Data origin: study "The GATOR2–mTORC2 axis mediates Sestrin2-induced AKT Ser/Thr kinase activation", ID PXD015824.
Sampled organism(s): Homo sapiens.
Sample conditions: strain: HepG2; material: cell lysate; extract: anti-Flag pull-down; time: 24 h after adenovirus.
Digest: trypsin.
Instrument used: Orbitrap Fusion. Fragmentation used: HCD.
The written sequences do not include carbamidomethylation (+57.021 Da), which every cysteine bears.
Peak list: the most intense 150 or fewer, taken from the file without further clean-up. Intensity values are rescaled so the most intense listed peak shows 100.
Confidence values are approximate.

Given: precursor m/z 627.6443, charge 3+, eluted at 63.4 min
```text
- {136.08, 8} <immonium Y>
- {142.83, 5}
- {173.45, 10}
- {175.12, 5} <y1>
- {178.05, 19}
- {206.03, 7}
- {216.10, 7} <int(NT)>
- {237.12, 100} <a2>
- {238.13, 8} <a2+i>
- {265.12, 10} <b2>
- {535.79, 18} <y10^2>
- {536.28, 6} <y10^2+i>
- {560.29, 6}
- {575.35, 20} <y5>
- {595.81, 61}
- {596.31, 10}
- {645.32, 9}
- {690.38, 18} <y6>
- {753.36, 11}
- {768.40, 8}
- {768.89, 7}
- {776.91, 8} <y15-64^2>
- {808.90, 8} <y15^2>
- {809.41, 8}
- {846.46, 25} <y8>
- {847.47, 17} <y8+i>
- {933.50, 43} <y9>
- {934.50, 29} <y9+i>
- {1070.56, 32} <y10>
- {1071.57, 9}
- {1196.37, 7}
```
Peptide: TYNTIAM(+15.99)HSGVDTSVLR (90%)
Molecular formula: C79H129N23O28S
Calculated monoisotopic mass: 1879.9098 Da
Cleavages seen: 7 of 16
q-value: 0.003
Species: Homo sapiens
Termini: one end was not made by the enzyme